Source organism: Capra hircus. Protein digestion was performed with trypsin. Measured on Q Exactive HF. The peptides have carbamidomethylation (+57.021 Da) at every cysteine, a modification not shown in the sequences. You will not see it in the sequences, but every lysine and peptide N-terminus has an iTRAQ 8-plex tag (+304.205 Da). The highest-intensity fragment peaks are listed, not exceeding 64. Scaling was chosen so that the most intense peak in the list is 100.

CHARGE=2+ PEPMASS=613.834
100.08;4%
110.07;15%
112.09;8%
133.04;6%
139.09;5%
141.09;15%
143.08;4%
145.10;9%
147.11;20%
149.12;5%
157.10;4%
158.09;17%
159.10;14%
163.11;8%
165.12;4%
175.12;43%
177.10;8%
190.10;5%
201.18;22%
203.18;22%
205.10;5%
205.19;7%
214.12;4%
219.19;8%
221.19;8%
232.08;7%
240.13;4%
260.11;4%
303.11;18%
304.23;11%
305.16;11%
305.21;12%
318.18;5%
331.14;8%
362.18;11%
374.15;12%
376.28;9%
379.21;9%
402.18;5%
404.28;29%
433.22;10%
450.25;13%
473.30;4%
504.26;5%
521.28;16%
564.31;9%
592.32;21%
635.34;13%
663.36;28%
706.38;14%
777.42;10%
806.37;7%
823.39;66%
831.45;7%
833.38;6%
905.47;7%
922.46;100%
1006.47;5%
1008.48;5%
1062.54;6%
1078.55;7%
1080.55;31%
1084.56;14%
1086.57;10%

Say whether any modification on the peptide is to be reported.
No modifications to list.

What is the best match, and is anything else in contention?
VCAAAAGFR
Match probability: 0.99

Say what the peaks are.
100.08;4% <?>
110.07;15% <?>
112.09;8% <imm. R-17>
133.04;6% <imm. C(cam)>
139.09;5% <?>
141.09;15% <?>
143.08;4% <internal-AA>
145.10;9% <?>
147.11;20% <?>
149.12;5% <?>
157.10;4% <?>
158.09;17% <y1-17>
159.10;14% <?>
163.11;8% <?>
165.12;4% <?>
175.12;43% <y1>
177.10;8% <internal-GF-28>
190.10;5% <?>
201.18;22% <?>
203.18;22% <?>
205.10;5% <internal-GF>
205.19;7% <?>
214.12;4% <internal-AAA>
219.19;8% <?>
221.19;8% <?>
232.08;7% <internal-CA>
240.13;4% <?>
260.11;4% <?>
303.11;18% <internal-CAA>
304.23;11% <?>
305.16;11% <y2-17>
305.21;12% <?>
318.18;5% <?>
331.14;8% <?>
362.18;11% <y3-17>
374.15;12% <internal-CAAA>
376.28;9% <a1>
379.21;9% <y3>
402.18;5% <?>
404.28;29% <b1>
433.22;10% <y4-17>
450.25;13% <y4>
473.30;4% <?>
504.26;5% <y5-17>
521.28;16% <y5>
564.31;9% <b2>
592.32;21% <y6>
635.34;13% <b3>
663.36;28% <y7>
706.38;14% <b4>
777.42;10% <b5>
806.37;7% <y8-17>
823.39;66% <y8>
831.45;7% <?>
833.38;6% <?>
905.47;7% <?>
922.46;100% <?>
1006.47;5% <?>
1008.48;5% <?>
1062.54;6% <?>
1078.55;7% <?>
1080.55;31% <?>
1084.56;14% <?>
1086.57;10% <?>

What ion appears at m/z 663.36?
The peak at m/z 663.36 belongs to y7, i.e. the last 7 residues (AAAAGFR), charge 1+.

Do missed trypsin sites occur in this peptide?
Zero.

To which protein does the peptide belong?
Laminin subunit gamma 3 (A0A8C2NKI7), residues 488 to 496; the same sequence is also encoded elsewhere (other genes: 1).

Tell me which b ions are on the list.
b1, b2, b3, b4 and b5.